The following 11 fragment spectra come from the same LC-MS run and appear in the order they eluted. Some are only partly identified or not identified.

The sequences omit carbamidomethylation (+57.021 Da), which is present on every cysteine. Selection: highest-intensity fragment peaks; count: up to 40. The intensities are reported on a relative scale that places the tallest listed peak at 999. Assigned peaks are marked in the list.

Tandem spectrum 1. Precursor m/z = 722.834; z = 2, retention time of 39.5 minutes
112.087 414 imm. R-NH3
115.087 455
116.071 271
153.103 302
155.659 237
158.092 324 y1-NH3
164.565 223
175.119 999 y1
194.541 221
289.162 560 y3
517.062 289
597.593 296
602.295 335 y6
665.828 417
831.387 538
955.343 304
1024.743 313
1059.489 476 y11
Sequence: DNRPMSAAPSEGGR
P(correct): 0.90
Runners-up: none close

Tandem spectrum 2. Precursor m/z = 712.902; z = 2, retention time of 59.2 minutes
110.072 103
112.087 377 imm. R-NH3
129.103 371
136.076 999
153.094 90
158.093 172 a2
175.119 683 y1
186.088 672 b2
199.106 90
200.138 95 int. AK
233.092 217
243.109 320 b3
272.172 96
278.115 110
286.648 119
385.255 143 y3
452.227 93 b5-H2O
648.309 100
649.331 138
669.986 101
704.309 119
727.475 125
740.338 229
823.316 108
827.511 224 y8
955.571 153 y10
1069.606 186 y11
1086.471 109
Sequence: NAGLNGATAAAKPLR
P(correct): 0.99
Runners-up: none close

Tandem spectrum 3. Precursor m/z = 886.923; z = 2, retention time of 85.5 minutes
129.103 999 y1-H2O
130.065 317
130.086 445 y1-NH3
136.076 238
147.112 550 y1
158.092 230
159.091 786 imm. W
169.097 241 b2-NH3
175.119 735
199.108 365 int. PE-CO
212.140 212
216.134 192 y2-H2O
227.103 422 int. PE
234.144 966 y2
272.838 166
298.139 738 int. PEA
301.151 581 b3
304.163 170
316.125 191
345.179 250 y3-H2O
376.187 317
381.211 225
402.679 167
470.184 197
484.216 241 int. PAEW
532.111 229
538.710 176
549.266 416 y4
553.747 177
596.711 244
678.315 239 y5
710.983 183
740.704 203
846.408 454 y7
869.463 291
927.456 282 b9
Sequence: KGDPEASELPAEWESK
P(correct): 0.90
Runners-up: none close

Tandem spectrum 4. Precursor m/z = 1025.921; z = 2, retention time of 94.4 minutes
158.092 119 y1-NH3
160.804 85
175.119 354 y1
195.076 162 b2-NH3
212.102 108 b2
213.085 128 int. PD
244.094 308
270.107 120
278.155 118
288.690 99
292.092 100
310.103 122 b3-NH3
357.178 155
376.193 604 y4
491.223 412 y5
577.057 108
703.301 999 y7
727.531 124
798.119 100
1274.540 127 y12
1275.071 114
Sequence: NPDTGEYPDFPDPDDGGSR
P(correct): 0.90
Runners-up: none close

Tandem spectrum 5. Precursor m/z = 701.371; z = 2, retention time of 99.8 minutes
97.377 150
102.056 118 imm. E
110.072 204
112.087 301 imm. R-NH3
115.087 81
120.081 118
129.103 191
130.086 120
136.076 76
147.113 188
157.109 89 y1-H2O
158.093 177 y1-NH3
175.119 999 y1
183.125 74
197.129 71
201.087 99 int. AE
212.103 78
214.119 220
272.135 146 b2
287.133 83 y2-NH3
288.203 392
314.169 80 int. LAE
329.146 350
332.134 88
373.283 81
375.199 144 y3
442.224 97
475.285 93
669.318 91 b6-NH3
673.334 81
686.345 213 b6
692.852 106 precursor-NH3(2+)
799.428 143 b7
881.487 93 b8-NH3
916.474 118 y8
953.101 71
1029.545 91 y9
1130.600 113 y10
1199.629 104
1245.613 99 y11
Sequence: RDTLAEIVEAER
P(correct): 0.99
Runners-up: none close

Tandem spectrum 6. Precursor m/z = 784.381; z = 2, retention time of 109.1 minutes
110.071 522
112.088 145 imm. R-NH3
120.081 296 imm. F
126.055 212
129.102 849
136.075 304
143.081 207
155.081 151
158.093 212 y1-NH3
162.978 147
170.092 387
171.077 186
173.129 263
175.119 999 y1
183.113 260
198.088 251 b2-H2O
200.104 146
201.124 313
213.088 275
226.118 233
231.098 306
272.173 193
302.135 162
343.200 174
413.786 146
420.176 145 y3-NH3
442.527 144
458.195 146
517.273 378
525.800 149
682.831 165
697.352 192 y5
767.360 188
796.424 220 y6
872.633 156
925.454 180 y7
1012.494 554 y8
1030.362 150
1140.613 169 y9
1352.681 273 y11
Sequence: QSPDKSEVFLMMR
P(correct): 0.99
Runners-up: none close

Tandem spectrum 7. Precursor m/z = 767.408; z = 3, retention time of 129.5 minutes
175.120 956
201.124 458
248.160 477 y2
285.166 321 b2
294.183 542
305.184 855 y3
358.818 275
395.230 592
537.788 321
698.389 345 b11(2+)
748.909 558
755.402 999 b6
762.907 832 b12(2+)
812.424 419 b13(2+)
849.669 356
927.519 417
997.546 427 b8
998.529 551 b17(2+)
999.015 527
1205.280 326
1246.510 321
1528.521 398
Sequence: RQELIDELRLEEVVSADGTK
P(correct): 0.90
Runners-up: none close

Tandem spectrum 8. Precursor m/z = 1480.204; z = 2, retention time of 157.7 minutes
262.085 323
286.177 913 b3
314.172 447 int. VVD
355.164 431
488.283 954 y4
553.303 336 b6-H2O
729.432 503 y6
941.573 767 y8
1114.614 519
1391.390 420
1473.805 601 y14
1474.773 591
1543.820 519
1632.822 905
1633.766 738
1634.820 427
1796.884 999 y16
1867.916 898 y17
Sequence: SVVVDANDEYAYCGTTTGDVLQIALER
P(correct): 0.90
Runners-up: none close

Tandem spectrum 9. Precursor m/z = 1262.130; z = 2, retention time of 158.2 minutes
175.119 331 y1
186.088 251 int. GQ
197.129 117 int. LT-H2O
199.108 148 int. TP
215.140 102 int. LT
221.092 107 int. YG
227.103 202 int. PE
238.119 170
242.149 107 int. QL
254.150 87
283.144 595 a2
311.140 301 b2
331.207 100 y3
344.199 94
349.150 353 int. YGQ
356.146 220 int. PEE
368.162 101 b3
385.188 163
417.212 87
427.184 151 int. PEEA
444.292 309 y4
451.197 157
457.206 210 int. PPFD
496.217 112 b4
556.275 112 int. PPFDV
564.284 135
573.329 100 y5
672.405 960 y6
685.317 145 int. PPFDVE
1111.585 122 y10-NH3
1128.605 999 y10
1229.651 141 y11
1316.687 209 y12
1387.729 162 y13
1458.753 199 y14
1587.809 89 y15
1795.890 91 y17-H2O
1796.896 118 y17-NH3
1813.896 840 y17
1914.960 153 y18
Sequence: FYGQLTPEEAASTPPFDVELGVR
P(correct): 0.99
Runners-up: none close

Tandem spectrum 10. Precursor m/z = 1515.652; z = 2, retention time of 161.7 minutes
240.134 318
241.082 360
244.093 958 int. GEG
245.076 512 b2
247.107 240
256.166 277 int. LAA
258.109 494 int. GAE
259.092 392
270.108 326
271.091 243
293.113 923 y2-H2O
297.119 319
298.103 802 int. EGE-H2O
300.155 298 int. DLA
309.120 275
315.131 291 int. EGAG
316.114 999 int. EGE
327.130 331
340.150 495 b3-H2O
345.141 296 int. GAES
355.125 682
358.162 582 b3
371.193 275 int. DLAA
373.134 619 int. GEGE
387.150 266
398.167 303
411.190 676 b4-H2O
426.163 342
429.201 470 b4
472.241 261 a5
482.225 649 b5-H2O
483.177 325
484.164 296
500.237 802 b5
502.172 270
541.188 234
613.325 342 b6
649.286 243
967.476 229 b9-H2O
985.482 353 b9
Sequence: EDLAALEKDFEEVGAESAEGAGEGEGEEY
P(correct): 0.60
Runners-up: none close

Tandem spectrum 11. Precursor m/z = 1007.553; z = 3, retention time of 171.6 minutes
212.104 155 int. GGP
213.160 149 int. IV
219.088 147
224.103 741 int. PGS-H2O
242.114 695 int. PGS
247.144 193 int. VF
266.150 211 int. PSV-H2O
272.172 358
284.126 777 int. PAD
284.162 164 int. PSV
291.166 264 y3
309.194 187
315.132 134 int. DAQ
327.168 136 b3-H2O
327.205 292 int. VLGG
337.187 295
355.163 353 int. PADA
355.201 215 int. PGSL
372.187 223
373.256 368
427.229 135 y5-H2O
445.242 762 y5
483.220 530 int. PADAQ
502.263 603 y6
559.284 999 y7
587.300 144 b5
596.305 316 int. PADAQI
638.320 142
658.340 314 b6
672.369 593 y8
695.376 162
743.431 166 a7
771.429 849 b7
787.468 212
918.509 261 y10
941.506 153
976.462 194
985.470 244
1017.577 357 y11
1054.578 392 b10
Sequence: KSEEIALPSVPGSLPADAQIVFVLGGPGSGK
P(correct): 0.90
Runners-up: none close

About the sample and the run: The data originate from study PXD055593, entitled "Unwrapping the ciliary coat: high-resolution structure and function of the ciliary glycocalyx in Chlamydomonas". Sample species: Chlamydomonas reinhardtii. Recorded for this sample: strain: M32; genotype: wild type; material: isolated cilia. Proteolysis was carried out with trypsin. Note that the data were acquired on Q Exactive HF with HCD fragmentation.